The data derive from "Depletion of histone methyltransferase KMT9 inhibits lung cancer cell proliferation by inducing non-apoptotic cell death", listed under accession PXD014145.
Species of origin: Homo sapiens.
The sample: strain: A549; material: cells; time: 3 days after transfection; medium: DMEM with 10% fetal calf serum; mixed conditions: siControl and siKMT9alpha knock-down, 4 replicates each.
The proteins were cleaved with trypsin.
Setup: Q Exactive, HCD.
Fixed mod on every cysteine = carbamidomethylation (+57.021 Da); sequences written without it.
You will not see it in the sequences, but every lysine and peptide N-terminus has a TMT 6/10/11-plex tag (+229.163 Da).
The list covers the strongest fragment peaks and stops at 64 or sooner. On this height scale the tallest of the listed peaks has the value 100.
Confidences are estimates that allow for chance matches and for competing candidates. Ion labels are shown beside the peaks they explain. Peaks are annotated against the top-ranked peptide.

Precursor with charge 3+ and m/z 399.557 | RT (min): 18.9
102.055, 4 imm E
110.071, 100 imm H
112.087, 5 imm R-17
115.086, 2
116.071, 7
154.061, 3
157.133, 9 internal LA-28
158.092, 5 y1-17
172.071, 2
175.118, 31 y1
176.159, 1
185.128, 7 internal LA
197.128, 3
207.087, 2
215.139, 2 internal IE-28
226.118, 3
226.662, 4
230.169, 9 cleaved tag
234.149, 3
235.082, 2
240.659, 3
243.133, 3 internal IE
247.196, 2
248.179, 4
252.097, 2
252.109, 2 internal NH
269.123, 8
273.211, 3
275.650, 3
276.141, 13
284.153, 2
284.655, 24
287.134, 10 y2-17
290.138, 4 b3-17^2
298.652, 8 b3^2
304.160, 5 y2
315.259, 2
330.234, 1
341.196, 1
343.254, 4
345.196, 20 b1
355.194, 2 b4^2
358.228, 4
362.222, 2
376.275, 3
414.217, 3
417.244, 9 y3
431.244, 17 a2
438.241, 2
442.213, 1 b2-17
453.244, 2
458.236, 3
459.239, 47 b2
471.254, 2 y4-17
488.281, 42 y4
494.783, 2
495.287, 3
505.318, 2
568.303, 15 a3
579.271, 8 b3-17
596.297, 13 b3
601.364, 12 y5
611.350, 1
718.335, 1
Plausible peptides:
- DNHLAIER - very high, 99%
Modified residues: only the fixed ones; Calculated monoisotopic mass: 1195.6512 Da; Share of listed intensity explained: 75%; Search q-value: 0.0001; Source protein: Band 4.1-like protein 1 (EPB41L1, Q9H4G0); Location: 596-603